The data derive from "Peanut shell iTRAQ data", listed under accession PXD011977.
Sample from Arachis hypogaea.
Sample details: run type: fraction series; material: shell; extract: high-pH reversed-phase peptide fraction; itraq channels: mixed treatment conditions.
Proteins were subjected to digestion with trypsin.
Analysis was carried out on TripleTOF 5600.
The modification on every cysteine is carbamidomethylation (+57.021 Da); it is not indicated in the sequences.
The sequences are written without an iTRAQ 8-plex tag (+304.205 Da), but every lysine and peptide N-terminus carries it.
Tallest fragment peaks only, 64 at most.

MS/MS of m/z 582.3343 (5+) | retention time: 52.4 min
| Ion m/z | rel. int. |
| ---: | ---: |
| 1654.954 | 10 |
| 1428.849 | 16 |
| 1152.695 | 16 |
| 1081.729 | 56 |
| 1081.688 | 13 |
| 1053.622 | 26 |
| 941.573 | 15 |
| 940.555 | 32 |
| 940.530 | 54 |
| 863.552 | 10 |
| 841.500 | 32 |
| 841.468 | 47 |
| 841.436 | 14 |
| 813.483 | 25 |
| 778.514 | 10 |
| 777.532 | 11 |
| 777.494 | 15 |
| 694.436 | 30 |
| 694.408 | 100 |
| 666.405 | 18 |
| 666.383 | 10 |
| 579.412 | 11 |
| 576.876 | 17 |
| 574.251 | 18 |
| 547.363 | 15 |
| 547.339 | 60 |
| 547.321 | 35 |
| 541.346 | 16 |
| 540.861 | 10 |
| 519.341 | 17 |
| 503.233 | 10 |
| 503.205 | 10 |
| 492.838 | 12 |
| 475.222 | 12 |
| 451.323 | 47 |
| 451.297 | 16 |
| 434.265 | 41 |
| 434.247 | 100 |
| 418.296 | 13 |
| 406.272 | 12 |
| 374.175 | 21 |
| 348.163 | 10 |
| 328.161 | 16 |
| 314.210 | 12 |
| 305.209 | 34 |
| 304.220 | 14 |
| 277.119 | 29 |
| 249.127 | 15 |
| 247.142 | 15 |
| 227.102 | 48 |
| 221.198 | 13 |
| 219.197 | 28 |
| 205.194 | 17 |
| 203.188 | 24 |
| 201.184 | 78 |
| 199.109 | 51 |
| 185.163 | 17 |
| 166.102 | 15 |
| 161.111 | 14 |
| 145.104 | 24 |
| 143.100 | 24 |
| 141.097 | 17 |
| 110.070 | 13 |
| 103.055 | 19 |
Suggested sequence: ELFFVLVTPEFEAPTKK (99%)
Calculated mass: 2906.6925 Da; Mass error: -19.7 ppm; Share of listed intensity explained: 47%; Bonds covered: 13 of 16; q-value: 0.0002; Stretches of unproven order: P9-E10, F11-E12, T15-K16
Assignments: {"694.408": "b3", "434.247": "b1", "547.339": "b2", "1081.729": "y4", "841.468": "b4", "451.323": "y1", "305.209": "whole tag", "940.555": "b5", "1053.622": "b6", "813.483": "a4", "374.175": "int PEF", "574.251": "int PEFEA", "666.405": "a3", "519.341": "a2", "576.876": "y5++", "1428.849": "y7", "1152.695": "b7", "541.346": "y4++", "941.573": "b5 iso1", "314.210": "int LVT", "475.222": "int TPEF", "492.838": "y3++", "406.272": "a1", "1654.954": "y9", "503.205": "int PEFE"}